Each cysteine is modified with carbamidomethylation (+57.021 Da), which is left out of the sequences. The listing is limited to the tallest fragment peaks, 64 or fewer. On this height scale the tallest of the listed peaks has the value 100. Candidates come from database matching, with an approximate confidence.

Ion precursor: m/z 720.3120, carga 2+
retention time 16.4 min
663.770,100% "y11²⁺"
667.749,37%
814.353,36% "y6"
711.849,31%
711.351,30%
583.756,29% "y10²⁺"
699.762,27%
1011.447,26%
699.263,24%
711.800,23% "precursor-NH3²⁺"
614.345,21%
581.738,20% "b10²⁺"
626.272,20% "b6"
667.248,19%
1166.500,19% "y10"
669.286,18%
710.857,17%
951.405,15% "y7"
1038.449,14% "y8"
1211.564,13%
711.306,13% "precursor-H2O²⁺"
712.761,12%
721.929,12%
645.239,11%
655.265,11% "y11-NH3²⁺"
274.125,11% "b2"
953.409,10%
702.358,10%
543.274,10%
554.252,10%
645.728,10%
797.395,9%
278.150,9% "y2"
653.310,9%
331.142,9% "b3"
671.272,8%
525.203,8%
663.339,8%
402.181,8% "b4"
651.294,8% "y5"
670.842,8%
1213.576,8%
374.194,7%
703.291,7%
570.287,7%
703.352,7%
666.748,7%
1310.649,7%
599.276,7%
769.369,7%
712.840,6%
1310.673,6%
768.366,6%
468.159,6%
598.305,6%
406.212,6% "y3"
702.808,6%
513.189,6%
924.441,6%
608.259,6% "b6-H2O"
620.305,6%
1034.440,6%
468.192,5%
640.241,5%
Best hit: ICGASHYNMQMK, 99%
Modified residues: only the fixed ones
Error: -4.2 ppm
Bonds covered: 9 of 11
Precursor neutral mass: 1438.609 Da
Order taken from the database: N8-M9, M11-K12

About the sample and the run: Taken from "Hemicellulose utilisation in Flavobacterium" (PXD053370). Organism of origin: Flavobacterium sp. F52. The sample: material: whole cells; medium: minimal A medium with glucose. Digestion of the proteins employed trypsin. The instrument was Orbitrap Fusion.